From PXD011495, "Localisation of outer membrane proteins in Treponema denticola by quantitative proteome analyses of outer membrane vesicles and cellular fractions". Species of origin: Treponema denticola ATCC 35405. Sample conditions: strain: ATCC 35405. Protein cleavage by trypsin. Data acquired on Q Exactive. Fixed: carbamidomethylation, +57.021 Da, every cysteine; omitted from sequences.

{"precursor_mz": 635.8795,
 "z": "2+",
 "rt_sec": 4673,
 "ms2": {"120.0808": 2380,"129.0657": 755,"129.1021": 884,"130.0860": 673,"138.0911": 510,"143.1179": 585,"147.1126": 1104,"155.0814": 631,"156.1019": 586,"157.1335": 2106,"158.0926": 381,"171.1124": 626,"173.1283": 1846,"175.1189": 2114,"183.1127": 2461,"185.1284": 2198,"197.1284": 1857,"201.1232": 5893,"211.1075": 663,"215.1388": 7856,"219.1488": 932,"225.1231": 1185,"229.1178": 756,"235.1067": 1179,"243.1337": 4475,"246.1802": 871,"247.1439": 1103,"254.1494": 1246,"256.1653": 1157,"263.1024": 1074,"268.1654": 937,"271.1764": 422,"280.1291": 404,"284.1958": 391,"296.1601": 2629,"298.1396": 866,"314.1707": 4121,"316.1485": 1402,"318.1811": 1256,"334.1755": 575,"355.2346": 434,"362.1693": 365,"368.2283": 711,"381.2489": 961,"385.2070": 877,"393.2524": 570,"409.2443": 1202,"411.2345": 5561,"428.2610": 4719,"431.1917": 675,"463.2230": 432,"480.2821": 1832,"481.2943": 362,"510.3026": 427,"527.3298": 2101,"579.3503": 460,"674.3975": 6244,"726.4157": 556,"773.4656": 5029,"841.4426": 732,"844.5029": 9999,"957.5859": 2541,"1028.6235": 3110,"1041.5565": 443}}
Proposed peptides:
1. EIAIAVFVPGVR	almost certain
Modified residues: none
Calculated monoisotopic mass: 1269.7445 Da
Mass error: -0.0 ppm
Bonds covered: 8 of 11
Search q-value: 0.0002
From protein: Lipoprotein, putative (TDE_0951, Q73P48)
Taxon: Treponema denticola
Precursor neutral mass: 1269.744 Da
Residues the ladder does not order: E1-I2, P9-V11
Peak assignments: y8+ = 844.5029 | a2+ = 215.1388 | y6+ = 674.3975 | y4-NH3+ = 411.2345 | y7+ = 773.4656 | y4+ = 428.2610 | b2+ = 243.1337 | b3+ = 314.1707 | y10+ = 1028.6235 | b3-H2O+ = 296.1601 | y9+ = 957.5859 | imm F = 120.0808 | int(IA) = 185.1284 | y1+ = 175.1189 | int(IA-CO) = 157.1335 | y5+ = 527.3298 | int(VP) = 197.1284 | b5-H2O+ = 480.2821 | int(AVF) = 318.1811 | int(VPG) = 254.1494 | b4-H2O+ = 409.2443 | b2-H2O+ = 225.1231 | int(AIA) = 256.1653 | int(VF) = 247.1439 | int(VF-CO) = 219.1488 | int(PG) = 155.0814 | int(AV) = 171.1124 | int(AV-CO) = 143.1179 | b7-H2O+ = 726.4157 | b6-H2O+ = 579.3503 | int(AIAV) = 355.2346 | y5-NH3+ = 510.3026 | int(IAV) = 284.1958 | y1-NH3+ = 158.0926